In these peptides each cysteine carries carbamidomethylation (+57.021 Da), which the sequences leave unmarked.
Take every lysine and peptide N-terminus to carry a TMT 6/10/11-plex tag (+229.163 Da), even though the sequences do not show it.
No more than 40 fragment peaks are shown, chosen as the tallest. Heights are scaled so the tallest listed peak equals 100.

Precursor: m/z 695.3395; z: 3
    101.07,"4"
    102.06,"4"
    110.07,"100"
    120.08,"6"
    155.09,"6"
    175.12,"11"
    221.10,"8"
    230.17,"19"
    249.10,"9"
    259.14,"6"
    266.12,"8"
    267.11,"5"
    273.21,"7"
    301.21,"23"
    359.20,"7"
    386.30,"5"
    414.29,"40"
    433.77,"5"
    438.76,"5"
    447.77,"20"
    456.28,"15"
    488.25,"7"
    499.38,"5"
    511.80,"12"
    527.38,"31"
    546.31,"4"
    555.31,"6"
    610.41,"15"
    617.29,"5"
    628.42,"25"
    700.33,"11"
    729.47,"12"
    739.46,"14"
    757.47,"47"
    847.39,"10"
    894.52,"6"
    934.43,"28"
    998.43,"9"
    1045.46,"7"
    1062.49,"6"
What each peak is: 101.07 [Q immonium], 102.06 [E immonium], 110.07 [H immonium], 120.08 [F immonium], 175.12 [y1], 230.17 [whole tag], 249.10 [int. EH-18], 259.14 [y2-17], 266.12 [int. HQ], 267.11 [int. EH], 273.21 [a1], 301.21 [b1], 359.20 [y3-64], 386.30 [a2], 414.29 [b2], 438.76 [b6-18(2+)], 447.77 [b6(2+)], 488.25 [y4-64], 499.38 [a3], 511.80 [b7(2+)], 527.38 [b3], 546.31 [b8-18(2+)], 555.31 [b8(2+)], 610.41 [b4-18], 617.29 [y5-64], 628.42 [b4], 729.47 [a5], 739.46 [b5-18], 757.47 [b5], 894.52 [b6], 998.43 [y8-64]
Shortlist:
* ALITEHQSFM[+15.9949]EEM[+15.9949]TR (99%)
Bond coverage: 9 of 14
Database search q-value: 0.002
From protein: Microtubule-actin cross-linking factor 1, isoforms 6/7 (Macf1, Q69ZZ9)
Position in protein: 2835-2849
Observed mass: 2082.997 Da

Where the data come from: The sample material stems from Mus musculus. Recorded for this sample: strain: C57BL/6 background; material: tibialis anterior muscle; health: mixed: healthy and Duchenne muscular dystrophy models; time: 16 weeks of age; multiplexed genotypes: wild type, mdx, mdx52 (3 mice each); fraction: IEF fraction 66. The digest was prepared with trypsin. The peptide ions were fragmented by HCD; the mass spectrometer was Q Exactive.